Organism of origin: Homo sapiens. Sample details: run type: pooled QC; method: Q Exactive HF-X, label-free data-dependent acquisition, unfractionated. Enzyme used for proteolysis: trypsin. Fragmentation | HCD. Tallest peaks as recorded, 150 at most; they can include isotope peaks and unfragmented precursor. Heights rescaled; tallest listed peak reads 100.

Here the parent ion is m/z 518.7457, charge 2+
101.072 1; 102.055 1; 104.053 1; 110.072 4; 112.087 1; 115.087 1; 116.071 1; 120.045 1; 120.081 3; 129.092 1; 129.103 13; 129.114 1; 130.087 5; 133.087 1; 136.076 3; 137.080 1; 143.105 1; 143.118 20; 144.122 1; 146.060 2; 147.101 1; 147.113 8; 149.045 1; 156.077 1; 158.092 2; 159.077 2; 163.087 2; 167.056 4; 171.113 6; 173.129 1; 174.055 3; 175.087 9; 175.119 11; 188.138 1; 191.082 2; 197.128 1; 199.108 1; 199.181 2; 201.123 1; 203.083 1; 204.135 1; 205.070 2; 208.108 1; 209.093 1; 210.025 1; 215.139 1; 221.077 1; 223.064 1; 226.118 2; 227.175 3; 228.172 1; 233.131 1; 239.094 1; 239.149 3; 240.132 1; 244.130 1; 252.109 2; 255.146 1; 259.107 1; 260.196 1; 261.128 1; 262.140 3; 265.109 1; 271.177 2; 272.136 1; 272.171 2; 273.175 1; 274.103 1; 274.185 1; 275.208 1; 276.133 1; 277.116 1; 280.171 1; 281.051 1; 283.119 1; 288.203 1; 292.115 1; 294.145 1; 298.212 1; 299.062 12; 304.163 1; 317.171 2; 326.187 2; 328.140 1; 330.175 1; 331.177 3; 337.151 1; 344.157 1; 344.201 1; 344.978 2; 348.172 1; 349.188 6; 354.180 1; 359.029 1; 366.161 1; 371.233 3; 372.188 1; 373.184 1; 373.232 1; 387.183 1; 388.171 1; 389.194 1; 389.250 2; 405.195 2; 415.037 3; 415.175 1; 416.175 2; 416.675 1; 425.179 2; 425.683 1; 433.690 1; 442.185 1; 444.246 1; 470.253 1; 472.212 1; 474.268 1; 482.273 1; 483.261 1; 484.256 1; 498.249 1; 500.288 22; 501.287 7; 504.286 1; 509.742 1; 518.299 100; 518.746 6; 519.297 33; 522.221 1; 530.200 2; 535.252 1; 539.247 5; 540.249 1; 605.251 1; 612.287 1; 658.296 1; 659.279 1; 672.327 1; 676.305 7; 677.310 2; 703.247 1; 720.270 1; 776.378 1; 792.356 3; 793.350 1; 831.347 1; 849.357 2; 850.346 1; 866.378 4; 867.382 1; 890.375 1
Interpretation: GIW[Trp->Kynurenin]HNYDK [strong]
Modified residues: oxidation to kynurenine on W3 | Elemental formula: C47H65N13O14 | Monoisotopic mass: 1035.4774 Da | Mass error: -0.5 ppm | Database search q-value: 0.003 | Residues whose order the peaks leave open: G1-I2
Peak assignments: 110.072 imm H, 129.103 y1-18, 130.087 y1-17, 136.076 imm Y, 137.080 imm Y M+1, 143.118 a2, 144.122 a2 M+1, 147.113 y1, 171.113 b2, 244.130 y2-18, 262.140 y2, 415.175 internal-HNY, 425.179 y6-17^2, 425.683 y6-17^2 M+1, 433.690 y6^2, 442.185 internal-W[Trp->Kynurenin]HN, 470.253 a4, 498.249 b4, 509.742 parent-18^2, 518.746 parent^2, 522.221 y4-17, 530.200 internal-HNYD, 539.247 y4, 540.249 y4 M+1, 605.251 internal-W[Trp->Kynurenin]HNY, 612.287 b5, 658.296 y5-18, 659.279 y5-17, 676.305 y5, 677.310 y5 M+1, 849.357 y6-17, 866.378 y6, 867.382 y6 M+1, 890.375 b7